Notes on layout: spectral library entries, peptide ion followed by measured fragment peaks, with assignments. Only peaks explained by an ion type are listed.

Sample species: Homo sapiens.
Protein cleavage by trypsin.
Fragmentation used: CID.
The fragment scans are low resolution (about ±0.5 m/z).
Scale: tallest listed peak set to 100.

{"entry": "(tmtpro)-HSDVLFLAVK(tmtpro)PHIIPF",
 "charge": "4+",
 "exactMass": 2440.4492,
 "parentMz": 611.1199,
 "msms": [[263.1,25.5,"y2"],[322.7,17.7,"b3^2+"],[358.1,9.0,"y3-H2O"],[372.2,25.3,"b4^2+"],[428.7,23.9,"b5^2+"],[502.4,36.6,"b6^2+"],[558.8,15.2,"b7^2+"],[573.8,7.9,"b10^3+"],[578.4,10.8,"y7^2+"],[663.4,20.7,"y9^2+"],[719.9,16.6,"y10^2+"],[723.4,10.0,"y6"],[727.1,100.0,"b14^3+"],[793.5,26.6,"y11^2+"],[850.1,12.3,"y12^2+"],[860.0,6.6,"b10^2+"]]}
Reliability: very high, 99%

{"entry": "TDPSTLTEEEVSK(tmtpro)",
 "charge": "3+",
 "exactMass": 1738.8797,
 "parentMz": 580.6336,
 "msms": [[269.7,7.1,"y2^2+"],[451.3,33.8,"y1"],[452.3,11.0,"y1 13C"],[502.3,4.8,"b5"],[512.8,4.4,"y6^2+"],[538.4,52.7,"y2"],[539.4,22.3,"y2 13C"],[563.4,100.0,"y7^2+"],[602.3,16.6,"b11^2+"],[615.3,10.7,"b6"],[637.4,5.5,"y3"],[716.4,4.9,"b7"],[762.9,8.7,"y11^2+"],[1103.5,7.5,"b10"]]}
Reliability: very high, 99%

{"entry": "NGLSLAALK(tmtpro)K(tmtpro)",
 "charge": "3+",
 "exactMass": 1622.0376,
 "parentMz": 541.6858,
 "msms": [[285.1,8.1,"b3"],[442.3,77.9,"y2^2+"],[451.3,100.0,"y1"],[452.3,14.9,"y1 13C"],[467.2,11.1,"b5-H2O"],[485.2,6.8,"b5"],[498.8,41.4,"y3^2+"],[534.4,37.1,"y4^2+"],[569.9,40.9,"y5^2+"],[586.9,80.4,"b9^2+"],[626.4,13.3,"y6^2+"],[669.9,26.8,"y7^2+"],[740.4,21.9,"b8"]]}
Reliability: very high, 99%